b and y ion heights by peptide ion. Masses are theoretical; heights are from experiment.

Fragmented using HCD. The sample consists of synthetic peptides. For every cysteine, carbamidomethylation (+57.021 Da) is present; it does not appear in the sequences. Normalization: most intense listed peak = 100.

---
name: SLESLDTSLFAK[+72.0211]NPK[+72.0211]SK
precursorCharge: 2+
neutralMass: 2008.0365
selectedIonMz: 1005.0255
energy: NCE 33
ms2:
  531.31: 100.00  # y4
  1063.58: 42.75  # y8
  201.12: 41.82  # b2
  645.36: 41.60  # y5
  916.51: 36.62  # y7
  845.47: 27.86  # y6
  330.17: 20.85  # b3
  1479.77: 19.64  # y12
  1263.69: 19.59  # y10
  417.20: 16.08  # b4
  1176.66: 14.39  # y9
  1364.74: 13.66  # y11
  234.14: 8.42  # y2
  434.26: 7.66  # y3
  147.11: 7.03  # y1
  746.36: 4.38  # b7
  1592.85: 3.59  # y13
  1679.89: 3.50  # y14
  645.31: 2.74  # b6
  530.28: 1.70  # b5
  946.47: 1.67  # b9

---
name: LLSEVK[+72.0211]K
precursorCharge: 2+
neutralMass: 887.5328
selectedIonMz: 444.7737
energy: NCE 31
ms2:
  662.37: 100.00  # y5
  227.18: 26.61  # b2
  347.23: 24.19  # y2
  775.46: 21.59  # y6
  147.11: 15.21  # y1
  446.30: 14.26  # y3
  575.34: 8.89  # y4
  314.21: 4.39  # b3
  388.23: 3.11  # y6^2
  331.69: 1.02  # y5^2
  443.25: 0.95  # b4
  742.43: 0.23  # b6

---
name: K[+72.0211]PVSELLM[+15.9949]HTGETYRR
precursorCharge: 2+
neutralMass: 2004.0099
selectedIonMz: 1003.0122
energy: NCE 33
ms2:
  397.24: 100.00  # b3
  726.40: 80.47  # b6
  175.12: 40.65  # y1
  839.49: 36.45  # b7
  613.32: 12.84  # b5
  484.28: 7.63  # b4
  510.25: 6.70  # y8^2
  298.18: 6.61  # b2

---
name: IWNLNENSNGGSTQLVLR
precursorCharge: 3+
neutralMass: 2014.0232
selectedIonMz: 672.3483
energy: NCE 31
ms2:
  175.12: 100.00  # y1
  300.17: 81.30  # b2
  414.21: 48.85  # b3
  288.20: 46.14  # y2
  628.41: 42.48  # y5
  873.52: 39.82  # y8
  500.36: 38.92  # y4
  641.34: 31.03  # b5
  729.46: 18.18  # y6
  930.54: 16.24  # y9
  387.27: 15.93  # y3
  527.30: 11.36  # b4
  770.38: 5.71  # b6
  816.49: 3.83  # y7
  522.79: 3.82  # y10^2
  951.48: 3.69  # y17^2
  1044.58: 3.67  # y10
  408.75: 3.27  # y7^2
  801.42: 2.45  # y15^2
  858.44: 1.18  # y16^2